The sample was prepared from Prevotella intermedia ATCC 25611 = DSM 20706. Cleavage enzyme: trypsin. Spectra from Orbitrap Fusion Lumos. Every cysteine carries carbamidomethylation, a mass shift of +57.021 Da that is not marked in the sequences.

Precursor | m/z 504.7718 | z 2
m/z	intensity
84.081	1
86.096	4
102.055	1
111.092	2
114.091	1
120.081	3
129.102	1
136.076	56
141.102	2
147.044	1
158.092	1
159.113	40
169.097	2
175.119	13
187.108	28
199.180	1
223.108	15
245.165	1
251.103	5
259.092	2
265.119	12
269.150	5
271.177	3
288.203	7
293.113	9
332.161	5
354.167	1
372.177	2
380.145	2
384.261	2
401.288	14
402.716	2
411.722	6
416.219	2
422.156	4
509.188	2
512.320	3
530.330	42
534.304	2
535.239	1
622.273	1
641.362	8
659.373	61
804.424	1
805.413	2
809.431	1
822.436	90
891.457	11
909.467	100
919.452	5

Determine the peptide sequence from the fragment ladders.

Given a precursor m/z of 504.7718 and a charge of 2+, the neutral mass equals 1007.529 Da.

Stepping through the y ions from the C-terminus, beginning from water plus a proton (19.018):
y1 175.119: +156.101 = R
y2 288.203: +113.084 = L/I
y3 401.288: +113.085 = L/I
y4 530.330: +129.042 = E
y5 659.373: +129.043 = E
y6 822.436: +163.063 = Y
y7 909.467: +87.031 = S
From: last y ion; to: whole peptide (MH+); difference: 99.07 = V

Match = VSYEELLR, mass (calc.) = 1007.529 Da. These steps cannot tell L from I.

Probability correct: 99%
Peak labels:
86.096: imm L/I
102.055: imm E
136.076: imm Y
158.092: y1-NH3
159.113: a2
169.097: b2-H2O
175.119: y1
187.108: b2
223.108: int. SY-CO
251.103: int. SY
259.092: int. EE
265.119: int. YE-CO
271.177: y2-NH3
288.203: y2
293.113: int. YE
332.161: b3-H2O
354.167: int. EEL-H2O
372.177: int. EEL
380.145: int. SYE
384.261: y3-NH3
401.288: y3
402.716: y6-H2O^2+
411.722: y6^2+
422.156: int. YEE
509.188: int. SYEE
512.320: y4-H2O
530.330: y4
535.239: int. YEEL
641.362: y5-H2O
659.373: y5
804.424: y6-H2O
805.413: y6-NH3
822.436: y6
891.457: y7-H2O
909.467: y7